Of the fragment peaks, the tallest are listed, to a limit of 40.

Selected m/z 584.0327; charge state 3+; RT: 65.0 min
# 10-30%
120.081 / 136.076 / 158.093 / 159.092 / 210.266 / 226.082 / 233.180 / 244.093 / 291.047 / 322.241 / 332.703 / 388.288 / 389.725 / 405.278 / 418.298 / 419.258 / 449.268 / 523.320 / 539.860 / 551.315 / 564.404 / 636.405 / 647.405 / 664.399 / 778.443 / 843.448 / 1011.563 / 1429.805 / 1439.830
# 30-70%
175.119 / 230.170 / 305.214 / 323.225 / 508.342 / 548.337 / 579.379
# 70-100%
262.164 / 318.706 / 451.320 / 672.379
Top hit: (tmtpro)-K(tmtpro)LLDAAGANLR, toss-up, 60%
Measured neutral mass: 1749.076 Da
What each peak is:
y7: 672.379
y1: 175.119
cleaved tag: 305.214
y1-NH3: 158.093
b4 2+: 539.860

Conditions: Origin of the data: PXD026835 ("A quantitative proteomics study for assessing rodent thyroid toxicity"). Taxon: Rattus norvegicus. Experimental condition: strain: Wistar (RjHan:WI), male; material: liver; fraction: 1. For digestion, trypsin was used. The spectra come from Q Exactive HF, and fragmentation was by HCD.